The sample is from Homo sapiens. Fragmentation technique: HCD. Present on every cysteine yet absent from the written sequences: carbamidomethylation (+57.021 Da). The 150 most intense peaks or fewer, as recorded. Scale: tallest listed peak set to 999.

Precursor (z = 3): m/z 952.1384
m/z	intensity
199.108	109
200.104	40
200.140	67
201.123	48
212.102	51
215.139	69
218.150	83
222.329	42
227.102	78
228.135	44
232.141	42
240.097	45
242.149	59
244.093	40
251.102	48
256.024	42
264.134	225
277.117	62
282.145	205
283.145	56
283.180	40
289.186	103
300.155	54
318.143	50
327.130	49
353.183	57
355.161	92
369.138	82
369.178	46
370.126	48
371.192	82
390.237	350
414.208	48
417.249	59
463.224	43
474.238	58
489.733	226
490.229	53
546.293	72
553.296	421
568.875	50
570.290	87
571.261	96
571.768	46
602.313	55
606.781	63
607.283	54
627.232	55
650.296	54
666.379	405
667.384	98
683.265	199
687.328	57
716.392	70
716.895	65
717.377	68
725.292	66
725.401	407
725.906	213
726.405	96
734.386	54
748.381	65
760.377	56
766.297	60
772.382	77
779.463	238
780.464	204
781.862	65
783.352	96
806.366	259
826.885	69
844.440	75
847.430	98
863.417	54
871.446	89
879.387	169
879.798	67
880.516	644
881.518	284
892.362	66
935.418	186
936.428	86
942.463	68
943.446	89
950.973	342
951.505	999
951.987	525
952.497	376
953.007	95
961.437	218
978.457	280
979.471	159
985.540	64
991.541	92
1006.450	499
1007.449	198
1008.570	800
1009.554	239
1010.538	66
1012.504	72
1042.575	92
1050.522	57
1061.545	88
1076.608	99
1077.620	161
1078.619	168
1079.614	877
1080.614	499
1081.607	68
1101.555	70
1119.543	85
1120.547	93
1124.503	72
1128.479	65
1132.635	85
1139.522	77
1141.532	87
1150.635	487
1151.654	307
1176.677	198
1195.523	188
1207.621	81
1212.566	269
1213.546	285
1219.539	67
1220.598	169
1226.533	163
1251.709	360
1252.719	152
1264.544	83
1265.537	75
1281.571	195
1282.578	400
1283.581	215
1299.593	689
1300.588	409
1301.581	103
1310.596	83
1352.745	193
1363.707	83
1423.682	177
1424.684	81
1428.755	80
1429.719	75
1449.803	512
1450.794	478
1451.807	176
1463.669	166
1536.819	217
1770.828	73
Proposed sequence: (ac)-M(ox)KFDIFEDYASPTTAAQTLLYTAAK
How sure: medium
Other candidates: M(ox)K(ac)FDIFEDYASPTTAAQTLLYTAAK (very low)
Positional isomers that this scan does not fully resolve.
Source protein: Importin-8 (IPO8, O15397) | Position in protein: 379-403 | Species: Homo sapiens
Peak identities, assuming the first: 200.140 = y2-H2O; 201.123 = y2-NH3; 218.150 = y2; 282.145 = internal PTT-H2O; 283.145 = internal PTT-H2O isotope; 289.186 = y3; 300.155 = internal PTT; 318.143 = b2; 371.192 = internal PTTA; 390.237 = y4; 553.296 = y5; 570.290 = internal PTTAAQ; 666.379 = y6; 667.384 = y6 isotope; 716.392 = y14-H2O++; 716.895 = y14-H2O++ isotope; 725.401 = y14++; 725.906 = y14++ isotope; 726.405 = y14++ 2nd isotope; 779.463 = y7; 780.464 = y7 isotope; 879.387 = b15-H2O++; 880.516 = y8; 881.518 = y8 isotope; 991.541 = y9-NH3; 1008.570 = y9; 1079.614 = y10; 1080.614 = y10 isotope; 1132.635 = y11-H2O; 1150.635 = y11; 1251.709 = y12; 1252.719 = y12 isotope; 1310.596 = b23-NH3++; 1352.745 = y13; 1449.803 = y14; 1450.794 = y14 isotope; 1451.807 = y14 2nd isotope; 1536.819 = y15